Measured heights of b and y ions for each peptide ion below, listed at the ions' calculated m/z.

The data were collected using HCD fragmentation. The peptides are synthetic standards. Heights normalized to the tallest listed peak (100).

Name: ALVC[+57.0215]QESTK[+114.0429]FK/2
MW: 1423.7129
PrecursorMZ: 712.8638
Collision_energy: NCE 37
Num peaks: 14
147.11 13 y1
185.13 100 b2
284.20 16 b3
294.18 20 y2
444.23 2 b4
491.25 7 y7++
536.32 40 y3
571.27 4 y8++
637.37 25 y4
724.40 50 y5
853.44 48 y6
981.50 22 y7
1141.53 45 y8
1240.60 13 y9

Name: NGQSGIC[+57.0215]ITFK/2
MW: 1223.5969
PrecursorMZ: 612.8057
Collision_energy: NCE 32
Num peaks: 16
147.11 33 y1
172.07 34 b2
294.18 27 y2
300.13 38 b3
387.16 6 b4
391.22 1 y6++
395.23 50 y3
508.31 17 y4
527.27 3 y9++
557.27 3 b6
668.34 62 y5
781.43 15 y6
838.45 53 y7
925.48 100 y8
1053.54 5 y9
1110.56 3 y10

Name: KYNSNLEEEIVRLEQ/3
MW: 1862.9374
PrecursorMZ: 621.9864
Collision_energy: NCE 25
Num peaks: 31
136.07 10 Imm-Y
147.08 50 y1
247.12 10 b4++
276.12 6 y2
304.15 2 b5++
322.69 4 y5++
360.69 6 b6++
379.23 10 y6++
389.20 5 y3
406.21 3 b3
425.21 11 b7++
443.75 2 y7++
489.73 9 b8++
508.27 6 y8++
545.30 30 y4
554.25 20 b9++
572.80 2 y9++
607.28 17 b5
610.79 6 b10++
644.37 88 y5
720.37 30 b6
738.38 25 b12++
757.46 36 y6
794.92 29 b13++
849.41 31 b7
859.44 100 b14++
886.50 23 y7
978.45 21 b8
1015.54 21 y8
1107.50 39 b9
1220.58 6 b10

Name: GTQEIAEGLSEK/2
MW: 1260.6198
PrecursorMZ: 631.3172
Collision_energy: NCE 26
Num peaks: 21
147.11 4 y1
159.08 6 b2
276.16 3 y2
287.14 7 b3
363.19 20 y3
416.18 30 b4
423.73 2 y8++
476.27 4 y4
529.26 14 b5
533.29 30 y5
552.28 16 y10++
600.30 6 b6
602.81 2 y11++
662.34 29 y6
729.34 3 b7
733.37 100 y7
786.36 1 b8
846.46 47 y8
899.45 3 b9
975.50 43 y9
1103.56 8 y10

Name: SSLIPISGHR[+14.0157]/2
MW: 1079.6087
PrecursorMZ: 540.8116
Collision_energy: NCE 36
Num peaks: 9
175.07 4 b2
189.13 10 y1
288.16 16 b3
340.70 10 y6++
383.21 2 y3
470.25 15 y4
583.33 6 y5
680.38 100 y6
793.47 4 y7

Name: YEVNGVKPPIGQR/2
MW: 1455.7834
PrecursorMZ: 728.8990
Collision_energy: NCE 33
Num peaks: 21
175.12 9 y1
293.11 39 b2
303.18 2 y2
334.20 4 y6++
360.20 5 y3
392.18 8 b3
398.25 4 y7++
476.29 4 y9++
506.22 2 b4
533.31 14 y10++
563.25 5 b5
570.34 6 y5
582.85 15 y11++
647.37 5 y12++
662.31 3 b6
667.39 100 y6
795.48 33 y7
894.55 7 y8
951.57 15 y9
1065.62 12 y10
1164.68 4 y11

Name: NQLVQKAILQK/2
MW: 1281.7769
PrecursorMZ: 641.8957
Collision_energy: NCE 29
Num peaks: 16
147.11 74 y1
243.11 27 b2
275.17 68 y2
356.19 21 b3
388.26 94 y3
391.73 27 b7++
448.27 11 b8++
455.26 5 b4
501.34 27 y4
504.81 3 b9++
572.38 39 y5
711.41 22 b6
782.45 60 b7
895.54 100 b8
1008.62 86 b9
1136.68 31 b10

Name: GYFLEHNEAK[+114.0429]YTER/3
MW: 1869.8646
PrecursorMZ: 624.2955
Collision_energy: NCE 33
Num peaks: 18
175.12 19 y1
221.09 21 b2
304.16 6 y2
368.16 9 b3
405.21 16 y3
405.71 8 y5++
568.27 58 y4
631.30 61 y9++
695.82 21 y10++
752.36 46 y11++
810.41 24 y5
825.90 100 y12++
881.45 26 y6
990.43 6 b8
1010.49 16 y7
1061.47 7 b9
1124.53 51 y8
1261.59 12 y9

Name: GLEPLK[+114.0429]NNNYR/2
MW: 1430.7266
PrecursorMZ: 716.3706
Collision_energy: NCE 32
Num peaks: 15
171.11 23 b2
175.12 12 y1
300.16 3 b3
338.18 6 y2
452.23 2 y3
461.73 6 y6++
518.27 8 y7++
566.27 10 y4
566.80 100 y8++
629.31 5 b10++
680.31 42 y5
922.45 39 y6
1035.53 16 y7
1132.59 75 y8
1261.63 5 y9

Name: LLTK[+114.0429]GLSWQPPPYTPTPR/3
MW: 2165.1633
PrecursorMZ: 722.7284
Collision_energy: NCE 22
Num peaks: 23
227.18 4 b2
328.22 1 b3
416.22 2 y7++
464.75 7 y8++
470.27 2 y4
507.29 1 b8++
513.27 100 y9++
570.36 2 b4
571.32 10 y5
619.85 4 b10++
668.37 2 b11++
713.86 3 y12++
734.38 1 y6
740.47 3 b6
798.91 1 y14++
827.50 3 b7
831.44 8 y7
919.98 1 y15++
928.49 17 y8
970.50 7 y16++
1013.58 4 b8
1025.54 36 y9
1141.64 33 b9

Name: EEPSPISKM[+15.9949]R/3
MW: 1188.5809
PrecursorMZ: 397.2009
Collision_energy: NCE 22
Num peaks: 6
259.09 6 b2
374.21 36 y6++
417.73 17 y7++
466.26 100 y8++
537.28 2 y4
747.42 4 y6

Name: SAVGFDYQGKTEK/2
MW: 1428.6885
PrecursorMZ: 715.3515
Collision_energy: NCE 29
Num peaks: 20
147.11 29 y1
159.08 65 b2
258.14 38 b3
276.16 8 y2
315.17 23 b4
377.20 22 y3
427.22 4 y7++
462.23 6 b5
558.27 17 y9++
562.32 38 y5
577.78 6 b11++
586.78 80 y10++
636.32 68 y11++
671.84 14 y12++
690.38 17 y6
853.44 52 y7
968.47 70 y8
1115.54 29 y9
1172.56 100 y10
1271.63 7 y11